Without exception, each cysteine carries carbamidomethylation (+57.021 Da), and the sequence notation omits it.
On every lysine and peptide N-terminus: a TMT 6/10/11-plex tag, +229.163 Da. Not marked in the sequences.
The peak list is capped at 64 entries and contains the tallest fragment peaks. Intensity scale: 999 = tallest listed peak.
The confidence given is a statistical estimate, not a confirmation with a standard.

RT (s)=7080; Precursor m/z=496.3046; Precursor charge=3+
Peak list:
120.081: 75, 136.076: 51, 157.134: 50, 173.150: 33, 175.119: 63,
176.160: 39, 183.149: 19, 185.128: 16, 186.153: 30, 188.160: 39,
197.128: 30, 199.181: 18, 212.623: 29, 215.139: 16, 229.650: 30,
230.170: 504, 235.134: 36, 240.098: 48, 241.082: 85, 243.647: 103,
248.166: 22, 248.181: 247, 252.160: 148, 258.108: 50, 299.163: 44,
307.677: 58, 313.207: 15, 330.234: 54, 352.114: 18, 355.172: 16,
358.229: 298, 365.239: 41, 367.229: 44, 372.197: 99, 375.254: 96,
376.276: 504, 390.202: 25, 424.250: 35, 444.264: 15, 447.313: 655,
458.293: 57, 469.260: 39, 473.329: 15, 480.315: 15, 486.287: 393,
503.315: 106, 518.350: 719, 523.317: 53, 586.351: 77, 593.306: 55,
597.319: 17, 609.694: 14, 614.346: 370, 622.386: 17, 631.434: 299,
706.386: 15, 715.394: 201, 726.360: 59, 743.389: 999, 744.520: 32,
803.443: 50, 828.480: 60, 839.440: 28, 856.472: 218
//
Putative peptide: QQQEILAAK
Confidence: confident, 99%
PTMs: only the fixed ones | Molecular formula: C60[13C]8H117N15[15N]2O19 | Theoretical neutral mass: 1485.8921 Da | Precursor mass error: -0.1 ppm | Share of listed intensity explained: 75% | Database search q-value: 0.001 | Protein: COP9 signalosome complex subunit 5 (COPS5, Q92905) | Protein positions: 35-43
Fragment assignments: 376.276 -> y1, 447.313 -> y2, 518.350 -> y3, 631.434 -> y4, 744.520 -> y5, 358.229 -> b1, 486.287 -> b2, 614.346 -> b3, 743.389 -> b4, 856.472 -> b5, 469.260 -> b2-NH3, 597.319 -> b3-NH3, 726.360 -> b4-NH3, 839.440 -> b5-NH3, 330.234 -> a1, 458.293 -> a2, 586.351 -> a3, 715.394 -> a4, 828.480 -> a5, 157.134 -> internal LA-CO, 185.128 -> internal LA, 240.098 -> internal QE-H2O, 258.108 -> internal QE, 230.170 -> tag ion

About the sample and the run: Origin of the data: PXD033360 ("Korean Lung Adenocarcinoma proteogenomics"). Sample organism: Homo sapiens. Experimental condition: material: lung tissue; clinical group: never-smoker lung adenocarcinoma without EGFR or ALK alteration; extract: tryptic peptides, high-pH reversed-phase fraction, global proteome; fraction: 14. Digestion was done with trypsin. The instrument in this experiment was Q Exactive; ions were fragmented by HCD.